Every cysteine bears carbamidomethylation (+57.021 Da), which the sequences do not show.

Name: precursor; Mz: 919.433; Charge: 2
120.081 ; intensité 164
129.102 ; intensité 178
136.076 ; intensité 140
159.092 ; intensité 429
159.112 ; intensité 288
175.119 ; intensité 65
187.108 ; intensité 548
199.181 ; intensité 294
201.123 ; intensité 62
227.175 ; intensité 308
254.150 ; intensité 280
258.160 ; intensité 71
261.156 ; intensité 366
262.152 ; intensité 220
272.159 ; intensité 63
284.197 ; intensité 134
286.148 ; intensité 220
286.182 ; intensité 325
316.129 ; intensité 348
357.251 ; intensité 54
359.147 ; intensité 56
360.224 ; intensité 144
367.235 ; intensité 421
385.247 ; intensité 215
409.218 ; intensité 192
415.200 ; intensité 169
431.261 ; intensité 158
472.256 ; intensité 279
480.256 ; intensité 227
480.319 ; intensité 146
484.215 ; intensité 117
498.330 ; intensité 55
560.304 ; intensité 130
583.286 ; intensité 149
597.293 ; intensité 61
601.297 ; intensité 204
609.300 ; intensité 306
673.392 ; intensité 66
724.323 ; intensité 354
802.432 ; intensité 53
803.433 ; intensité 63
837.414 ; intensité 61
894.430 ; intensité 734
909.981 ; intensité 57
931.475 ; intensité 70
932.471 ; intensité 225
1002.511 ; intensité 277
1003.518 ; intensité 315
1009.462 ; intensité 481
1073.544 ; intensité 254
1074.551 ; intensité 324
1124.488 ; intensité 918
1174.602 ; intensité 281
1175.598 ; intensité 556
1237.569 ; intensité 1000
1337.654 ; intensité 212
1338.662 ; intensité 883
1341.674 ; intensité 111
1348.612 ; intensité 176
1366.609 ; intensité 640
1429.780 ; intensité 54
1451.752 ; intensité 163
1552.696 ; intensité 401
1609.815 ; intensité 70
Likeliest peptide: SVVWELDDGLDEAFSR, 0.99
PTMs: none
Molecular formula: C81H120N20O29
Calculated mass: 1836.8530 Da
Backbone bonds with an ion: 14 of 15
From protein: Low density lipoprotein receptor adapter protein 1 (LDLRAP1, Q5SW96)
Precursor neutral mass: 1836.851 Da
Peak assignments:
y1 175.119
y2 262.152
y3 409.218
y4 480.256
y5 609.300
y6 724.323
y7 837.414
y8 894.430
y9 1009.462
y10 1124.488
y11 1237.569
y12 1366.609
y13 1552.696
b2 187.108
b4 472.256
b5 601.297
y12-H2O 1348.612
b5-H2O 583.286
a2 159.112
int. WE 316.129
int. VWE 415.200
F immonium 120.081
W immonium 159.092

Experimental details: Sample source (organism): Homo sapiens. Ions fragmented via HCD.